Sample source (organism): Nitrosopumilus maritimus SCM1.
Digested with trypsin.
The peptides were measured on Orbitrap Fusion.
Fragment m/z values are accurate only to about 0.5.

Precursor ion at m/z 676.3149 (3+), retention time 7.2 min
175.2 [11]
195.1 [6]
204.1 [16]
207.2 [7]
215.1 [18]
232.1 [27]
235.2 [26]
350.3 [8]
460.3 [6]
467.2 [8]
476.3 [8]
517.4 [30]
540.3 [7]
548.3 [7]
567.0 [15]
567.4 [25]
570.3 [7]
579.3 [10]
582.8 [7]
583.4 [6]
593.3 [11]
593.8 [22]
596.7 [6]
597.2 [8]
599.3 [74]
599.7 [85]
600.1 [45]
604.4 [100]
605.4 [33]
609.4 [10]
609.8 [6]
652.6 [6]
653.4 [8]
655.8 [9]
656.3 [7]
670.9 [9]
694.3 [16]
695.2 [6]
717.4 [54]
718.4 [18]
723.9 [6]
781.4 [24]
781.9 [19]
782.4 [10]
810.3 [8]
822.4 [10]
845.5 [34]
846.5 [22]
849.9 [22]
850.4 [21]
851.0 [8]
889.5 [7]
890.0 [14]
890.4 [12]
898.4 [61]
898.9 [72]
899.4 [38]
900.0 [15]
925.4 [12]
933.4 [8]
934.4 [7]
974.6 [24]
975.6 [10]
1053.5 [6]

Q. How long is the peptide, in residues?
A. 18 amino acid residues.

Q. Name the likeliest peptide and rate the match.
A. AC[Carbamidomethyl]PHDNDDKEQISGTALR
Match probability: 99%

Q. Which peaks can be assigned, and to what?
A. 175.2 -> y1, 460.3 -> y4, 517.4 -> y5, 604.4 -> y6, 717.4 -> y7, 845.5 -> y8, 974.6 -> y9, 609.4 -> y11^2+, 723.9 -> y13^2+, 781.4 -> y14^2+, 849.9 -> y15^2+, 898.9 -> y16^2+, 599.7 -> y16^3+, 232.1 -> b2, 810.3 -> b7, 925.4 -> b8, 1053.5 -> b9, 655.8 -> b11^2+, 889.5 -> y16-H2O^2+, 582.8 -> b10-H2O^2+, 204.1 -> a2, 605.4 -> y6 13C, 718.4 -> y7 13C, 846.5 -> y8 13C, 975.6 -> y9 13C

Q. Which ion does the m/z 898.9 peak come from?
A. Assignment for m/z 898.9: y16^2+, i.e. the last 16 residues (PHDNDDKEQISGTALR), charge 2+.

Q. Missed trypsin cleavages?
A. Yes, 1: after K9.

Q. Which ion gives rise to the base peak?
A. m/z 604.4 is y6: the last 6 residues (SGTALR), charge 1+.